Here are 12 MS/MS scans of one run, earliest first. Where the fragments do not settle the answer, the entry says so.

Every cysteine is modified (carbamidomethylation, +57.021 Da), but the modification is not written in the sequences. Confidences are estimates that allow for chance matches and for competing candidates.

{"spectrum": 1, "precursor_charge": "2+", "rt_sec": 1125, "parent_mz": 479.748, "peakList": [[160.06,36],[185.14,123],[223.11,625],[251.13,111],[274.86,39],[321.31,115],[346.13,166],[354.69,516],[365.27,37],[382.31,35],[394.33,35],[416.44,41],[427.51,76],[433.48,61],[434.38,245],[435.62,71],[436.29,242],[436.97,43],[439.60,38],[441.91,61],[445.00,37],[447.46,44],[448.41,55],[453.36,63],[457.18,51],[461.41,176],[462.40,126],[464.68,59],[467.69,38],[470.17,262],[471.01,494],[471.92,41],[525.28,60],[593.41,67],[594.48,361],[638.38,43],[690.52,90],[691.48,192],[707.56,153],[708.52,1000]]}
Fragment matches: 185.14 = y1 | 223.11 = a2 | 251.13 = b2 | 321.31 = y2 | 354.69 = y5++ | 365.27 = b3 | 416.44 = y3-H2O | 434.38 = y3 | 436.29 = y6++ | 471.01 = p-H2O++ | 525.28 = b4 | 594.48 = y4 | 638.38 = b5 | 691.48 = y5-NH3 | 708.52 = y5
Proposed sequence: SYNCLK[+8.0142]R[+10.0083] (near certain)
Species: Staphylococcus aureus
Measured neutral mass: 957.481 Da

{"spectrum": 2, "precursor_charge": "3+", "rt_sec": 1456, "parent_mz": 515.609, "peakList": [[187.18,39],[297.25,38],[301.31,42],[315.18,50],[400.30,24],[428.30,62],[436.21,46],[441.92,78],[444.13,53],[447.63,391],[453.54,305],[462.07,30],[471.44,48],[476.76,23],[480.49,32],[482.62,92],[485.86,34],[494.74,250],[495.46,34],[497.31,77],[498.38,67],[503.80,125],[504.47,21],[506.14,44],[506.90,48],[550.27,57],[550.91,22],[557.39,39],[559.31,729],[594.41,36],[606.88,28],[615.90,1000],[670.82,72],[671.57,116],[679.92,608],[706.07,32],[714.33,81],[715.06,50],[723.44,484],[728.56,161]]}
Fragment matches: 187.18 = b2 | 297.25 = b3-H2O | 315.18 = b3 | 428.30 = b4 | 453.54 = y13+++ | 482.62 = y14+++ | 494.74 = y10++ | 557.39 = b5 | 559.31 = y11++ | 615.90 = y12++ | 679.92 = y13++ | 714.33 = y14-H2O++ | 723.44 = y14++
Proposed sequence: VSQLETNSGGPGK[+8.0142]PR[+10.0083] (very likely)
Species: Staphylococcus aureus
Measured neutral mass: 1543.805 Da

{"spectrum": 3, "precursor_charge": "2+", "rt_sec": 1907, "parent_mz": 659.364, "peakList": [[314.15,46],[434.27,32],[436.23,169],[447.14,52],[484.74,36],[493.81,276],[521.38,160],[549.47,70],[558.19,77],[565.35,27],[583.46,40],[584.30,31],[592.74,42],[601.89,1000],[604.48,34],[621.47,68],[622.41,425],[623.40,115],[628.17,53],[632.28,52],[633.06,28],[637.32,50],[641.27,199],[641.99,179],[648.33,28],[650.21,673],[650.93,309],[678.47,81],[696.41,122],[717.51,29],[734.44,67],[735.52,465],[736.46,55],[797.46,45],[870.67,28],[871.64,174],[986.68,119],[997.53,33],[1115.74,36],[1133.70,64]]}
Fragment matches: 314.15 = b3-H2O | 434.27 = y3 | 436.23 = y7++ | 447.14 = b4 | 493.81 = y8++ | 521.38 = y4 | 565.35 = b5-H2O | 601.89 = y10++ | 604.48 = y5-H2O | 622.41 = y5 | 623.40 = y5 13C | 650.21 = p-H2O++ | 678.47 = b6-H2O | 696.41 = b6 | 717.51 = y6-H2O | 735.52 = y6 | 736.46 = y6 13C | 797.46 = b7 | 871.64 = y7 | 986.68 = y8 | 997.53 = b9 | 1115.74 = y9 | 1133.70 = b10
Proposed sequence: DSEDK[+8.0142]LTSIK[+8.0142]R[+10.0083] (near certain)
Species: Staphylococcus aureus
Measured neutral mass: 1316.713 Da

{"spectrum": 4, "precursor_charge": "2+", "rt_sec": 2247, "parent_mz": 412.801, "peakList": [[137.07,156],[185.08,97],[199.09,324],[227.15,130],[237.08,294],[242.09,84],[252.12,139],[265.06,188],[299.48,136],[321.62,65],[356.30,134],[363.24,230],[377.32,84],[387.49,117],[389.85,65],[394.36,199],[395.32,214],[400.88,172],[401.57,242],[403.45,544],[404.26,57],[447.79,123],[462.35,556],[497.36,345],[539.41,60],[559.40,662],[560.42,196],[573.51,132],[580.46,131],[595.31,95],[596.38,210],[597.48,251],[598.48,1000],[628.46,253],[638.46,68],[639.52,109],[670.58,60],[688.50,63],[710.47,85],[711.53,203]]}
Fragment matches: 137.07 = y1-H2O | 252.12 = y2 | 356.30 = y6++ | 363.24 = b3 | 403.45 = p-H2O++ | 462.35 = y4 | 573.51 = b5 | 670.58 = b6 | 711.53 = y6
Proposed sequence: LK[+8.0142]ILPPK[+8.0142] (likely); or LIK[+8.0142]LPPK[+8.0142] (long shot)
Measured neutral mass: 823.587 Da

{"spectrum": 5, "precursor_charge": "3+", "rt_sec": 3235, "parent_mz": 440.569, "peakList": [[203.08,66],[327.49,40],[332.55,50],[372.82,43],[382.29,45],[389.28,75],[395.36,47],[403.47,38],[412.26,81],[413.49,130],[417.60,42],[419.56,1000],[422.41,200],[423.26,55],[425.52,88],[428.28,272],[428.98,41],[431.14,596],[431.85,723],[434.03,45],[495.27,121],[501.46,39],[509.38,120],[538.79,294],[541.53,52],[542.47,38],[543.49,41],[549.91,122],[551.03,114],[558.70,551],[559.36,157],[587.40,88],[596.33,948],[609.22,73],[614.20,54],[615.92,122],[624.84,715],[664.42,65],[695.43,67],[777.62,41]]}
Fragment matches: 389.28 = y6++ | 412.26 = b5-H2O | 495.27 = y8++ | 538.79 = y9++ | 559.36 = b11-H2O++ | 587.40 = y10-H2O++ | 596.33 = y10++ | 615.92 = y11-H2O++ | 624.84 = y11++ | 664.42 = y5 | 777.62 = y6
Proposed sequence: AGDSVILIDNHR[+10.0083] (near certain)
Species: Staphylococcus aureus
Measured neutral mass: 1318.685 Da

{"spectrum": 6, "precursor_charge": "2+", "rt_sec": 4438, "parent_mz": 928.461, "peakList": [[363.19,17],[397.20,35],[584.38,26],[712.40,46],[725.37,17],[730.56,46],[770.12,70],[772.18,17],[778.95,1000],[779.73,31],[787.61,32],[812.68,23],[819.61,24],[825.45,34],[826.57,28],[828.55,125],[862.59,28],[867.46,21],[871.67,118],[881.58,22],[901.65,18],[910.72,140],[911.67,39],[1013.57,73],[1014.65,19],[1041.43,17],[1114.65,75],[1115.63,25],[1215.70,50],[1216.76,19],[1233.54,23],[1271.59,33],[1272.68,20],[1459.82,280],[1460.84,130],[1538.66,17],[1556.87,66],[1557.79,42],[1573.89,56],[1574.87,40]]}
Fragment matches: 397.20 = b4 | 584.38 = y5 | 712.40 = y6 | 725.37 = b7-NH3 | 730.56 = y13++ | 787.61 = y14++ | 862.59 = y16-H2O++ | 871.67 = y16++ | 1114.65 = y10 | 1115.63 = y10 13C | 1215.70 = y11 | 1216.76 = y11 13C | 1272.68 = b12 | 1459.82 = y13 | 1460.84 = y13 13C | 1556.87 = y14-NH3 | 1557.79 = y14-NH3 13C | 1573.89 = y14 | 1574.87 = y14 13C
Proposed sequence: NPANPFTTSTLQQEAAR[+10.0083] (near certain)
Measured neutral mass: 1854.907 Da

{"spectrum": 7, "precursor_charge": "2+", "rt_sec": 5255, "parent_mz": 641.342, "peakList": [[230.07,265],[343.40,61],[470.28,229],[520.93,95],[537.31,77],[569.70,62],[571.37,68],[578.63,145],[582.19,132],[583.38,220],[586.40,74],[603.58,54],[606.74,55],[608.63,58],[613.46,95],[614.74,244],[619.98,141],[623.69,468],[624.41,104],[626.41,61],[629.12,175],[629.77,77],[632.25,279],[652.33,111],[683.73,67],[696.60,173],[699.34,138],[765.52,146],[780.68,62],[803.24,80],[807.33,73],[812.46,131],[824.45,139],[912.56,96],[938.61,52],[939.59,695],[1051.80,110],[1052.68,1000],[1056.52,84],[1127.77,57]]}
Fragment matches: 230.07 = b2 | 343.40 = b3 | 470.28 = y4 | 583.38 = y5 | 586.40 = b5 | 632.25 = p-H2O++ | 696.60 = y6 | 699.34 = b6 | 812.46 = b7 | 824.45 = y7 | 939.59 = y8 | 1052.68 = y9 | 1056.52 = b9 | 1127.77 = b10
Proposed sequence: TQIDQIIDEAK[+8.0142] (near certain)
Measured neutral mass: 1280.669 Da

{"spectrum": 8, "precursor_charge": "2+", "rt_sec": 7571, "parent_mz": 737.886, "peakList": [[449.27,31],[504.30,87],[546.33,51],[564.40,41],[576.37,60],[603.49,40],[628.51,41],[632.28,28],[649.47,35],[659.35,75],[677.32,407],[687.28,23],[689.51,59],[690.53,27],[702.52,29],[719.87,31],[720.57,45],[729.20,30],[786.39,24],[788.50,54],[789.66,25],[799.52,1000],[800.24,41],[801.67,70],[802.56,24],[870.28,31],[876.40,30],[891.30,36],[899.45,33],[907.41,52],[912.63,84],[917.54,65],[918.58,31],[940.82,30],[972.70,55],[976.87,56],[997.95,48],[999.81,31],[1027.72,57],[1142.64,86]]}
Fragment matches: 576.37 = y4 | 659.35 = a6 | 687.28 = b6 | 689.51 = y5 | 690.53 = y5 13C | 786.39 = b7 | 788.50 = y6 | 789.66 = y6 13C | 917.54 = y7 | 918.58 = y7 13C | 1142.64 = y9-NH3
Proposed sequence: LSDELEVLDYIR[+10.0083] (likely)
Measured neutral mass: 1473.757 Da

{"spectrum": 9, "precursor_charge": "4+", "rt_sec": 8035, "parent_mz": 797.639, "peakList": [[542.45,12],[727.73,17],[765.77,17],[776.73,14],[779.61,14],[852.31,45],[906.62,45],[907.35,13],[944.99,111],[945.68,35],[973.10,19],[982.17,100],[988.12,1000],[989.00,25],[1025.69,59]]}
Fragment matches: 852.31 = y22+++ | 906.62 = y23+++ | 982.17 = y25-H2O+++ or y25-NH3+++ | 988.12 = y25+++ | 1025.69 = y26+++
Proposed sequence: LIEDYMQDVK[+8.0142]GDENFIADGLSFEQMK[+8.0142]K[+8.0142] (very likely)
Species: Staphylococcus aureus
Measured neutral mass: 3186.527 Da

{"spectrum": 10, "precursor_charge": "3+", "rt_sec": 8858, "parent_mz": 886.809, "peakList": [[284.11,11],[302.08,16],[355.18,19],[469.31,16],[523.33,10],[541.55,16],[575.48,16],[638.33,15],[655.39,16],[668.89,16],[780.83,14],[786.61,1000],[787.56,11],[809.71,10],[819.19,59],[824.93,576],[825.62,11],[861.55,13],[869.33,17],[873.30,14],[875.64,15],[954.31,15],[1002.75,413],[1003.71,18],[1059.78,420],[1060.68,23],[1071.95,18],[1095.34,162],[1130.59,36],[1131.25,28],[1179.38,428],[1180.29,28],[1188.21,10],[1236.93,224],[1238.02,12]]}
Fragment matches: 786.61 = y23+++ | 824.93 = y24+++ | 1002.75 = y19++ | 1059.78 = y20++ | 1060.68 = y10 | 1095.34 = y21++ | 1130.59 = y22++ | 1179.38 = y23++ | 1236.93 = y24++
Proposed sequence: SVDPAANPYMALAAILEAGLDGIK[+8.0142]NK[+8.0142] (very likely)
Measured neutral mass: 2657.405 Da

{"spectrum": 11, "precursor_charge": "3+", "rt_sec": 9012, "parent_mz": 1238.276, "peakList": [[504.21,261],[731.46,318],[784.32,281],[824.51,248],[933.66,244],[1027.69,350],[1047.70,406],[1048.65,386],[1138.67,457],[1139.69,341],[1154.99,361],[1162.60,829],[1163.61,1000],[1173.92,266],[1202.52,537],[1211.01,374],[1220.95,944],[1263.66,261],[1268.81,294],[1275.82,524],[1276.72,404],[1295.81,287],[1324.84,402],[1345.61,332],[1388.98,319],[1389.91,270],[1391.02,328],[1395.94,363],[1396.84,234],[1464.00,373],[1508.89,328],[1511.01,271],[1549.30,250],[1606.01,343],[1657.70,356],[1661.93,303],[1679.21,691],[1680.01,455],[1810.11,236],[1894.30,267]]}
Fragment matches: 504.21 = y4 or b10-H2O++ | 731.46 = y6 | 824.51 = b8 | 933.66 = y8 | 1047.70 = y9 | 1138.67 = b11 | 1139.69 = b11 13C | 1162.60 = y10 | 1211.01 = b23-H2O++ | 1275.82 = y11 | 1276.72 = y11 13C | 1324.84 = b12 | 1345.61 = y24++ | 1388.98 = y12 | 1389.91 = y12 13C | 1391.02 = b26++ | 1395.94 = b13 | 1396.84 = b13 13C | 1508.89 = b14 | 1679.21 = b31++ or b16 | 1810.11 = b17
Proposed sequence: R[+10.0083]GITEADASINWALGLMNEGSQIIDNTTNLFGDR[+10.0083] (very likely)
Species: Staphylococcus aureus
Measured neutral mass: 3711.806 Da

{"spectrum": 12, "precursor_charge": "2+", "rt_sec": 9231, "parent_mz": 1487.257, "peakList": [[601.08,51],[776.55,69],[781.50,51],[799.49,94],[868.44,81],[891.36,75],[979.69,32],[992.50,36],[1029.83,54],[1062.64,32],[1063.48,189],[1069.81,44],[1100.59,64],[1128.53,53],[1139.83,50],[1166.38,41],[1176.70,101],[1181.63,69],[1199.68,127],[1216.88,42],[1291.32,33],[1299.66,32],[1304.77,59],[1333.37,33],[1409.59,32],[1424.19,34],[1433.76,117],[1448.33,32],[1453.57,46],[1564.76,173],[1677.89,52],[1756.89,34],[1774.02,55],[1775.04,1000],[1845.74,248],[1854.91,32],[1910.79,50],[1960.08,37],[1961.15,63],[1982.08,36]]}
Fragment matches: 776.55 = y6 | 781.50 = b8-H2O | 799.49 = b8 | 891.36 = y7 | 992.50 = y8 | 1063.48 = y9 | 1100.59 = a11 | 1128.53 = b11 | 1176.70 = y10 | 1181.63 = b12-H2O | 1199.68 = b12 | 1304.77 = y11 | 1433.76 = y12 | 1564.76 = y13 | 1677.89 = y14 | 1756.89 = y15-H2O | 1775.04 = y15 | 1845.74 = y16 | 1961.15 = y17 | 1982.08 = b19
Proposed sequence: VTTAIEAIVDDAPIMEQIATDFLETTR[+10.0083] (near certain)
Species: Staphylococcus aureus
Measured neutral mass: 2972.499 Da

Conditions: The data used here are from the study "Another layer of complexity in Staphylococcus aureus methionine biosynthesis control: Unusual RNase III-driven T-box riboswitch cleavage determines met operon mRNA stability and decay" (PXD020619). organism=Staphylococcus aureus subsp. aureus str. Newman. Protein digestion was performed with trypsin. The spectra were recorded with CID fragmentation. Fragment m/z values are accurate only to about 0.5.